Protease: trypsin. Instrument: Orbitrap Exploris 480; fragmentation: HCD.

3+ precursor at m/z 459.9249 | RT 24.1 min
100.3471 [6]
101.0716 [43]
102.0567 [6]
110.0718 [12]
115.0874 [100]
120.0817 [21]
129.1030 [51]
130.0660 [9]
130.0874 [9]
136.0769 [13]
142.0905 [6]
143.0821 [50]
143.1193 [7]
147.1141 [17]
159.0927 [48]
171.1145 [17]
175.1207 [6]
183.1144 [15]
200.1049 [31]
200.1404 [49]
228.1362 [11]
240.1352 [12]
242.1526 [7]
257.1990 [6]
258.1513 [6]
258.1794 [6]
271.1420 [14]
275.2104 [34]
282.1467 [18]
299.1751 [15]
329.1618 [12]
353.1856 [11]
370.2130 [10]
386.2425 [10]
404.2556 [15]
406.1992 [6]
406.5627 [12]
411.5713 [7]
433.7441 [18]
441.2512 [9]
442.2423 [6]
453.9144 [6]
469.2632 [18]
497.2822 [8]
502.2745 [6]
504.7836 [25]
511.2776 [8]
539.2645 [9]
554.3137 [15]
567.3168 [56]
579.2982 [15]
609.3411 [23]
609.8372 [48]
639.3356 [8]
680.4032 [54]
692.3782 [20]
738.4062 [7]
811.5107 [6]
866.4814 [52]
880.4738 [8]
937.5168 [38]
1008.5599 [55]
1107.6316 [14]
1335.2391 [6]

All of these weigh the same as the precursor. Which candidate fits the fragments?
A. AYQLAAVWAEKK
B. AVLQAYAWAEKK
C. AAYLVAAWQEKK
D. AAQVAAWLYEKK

Candidate D, AAQVAAWLYEKK.

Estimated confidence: confident, 99%
Fragment matches: immonium Q 101.07, immonium E 102.06, a2 115.09, y1-H2O 129.10, y1-NH3 130.09, immonium Y 136.08, b2 143.08, int VA-CO 143.12, y1 147.11, immonium W 159.09, int VA 171.11, int AQ 200.10, int QV-CO 200.14, int QV 228.14, int VAA 242.15, y2-H2O 257.20, y2-NH3 258.18, b3 271.14, y2 275.21, int AQV 299.18, int AAW 329.16, b4-NH3 353.19, b4 370.21, y3-H2O 386.24, y3 404.26, int LYE 406.20, y6++ 433.74, b5 441.25, precursor-H2O+++ 453.91, y7++ 469.26, y8++ 504.78, y9++ 554.31, y4 567.32, y10-H2O++ 609.34, y10-NH3++ 609.84, y5 680.40, y6 866.48, y7 937.52, y8 1008.56, y9 1107.63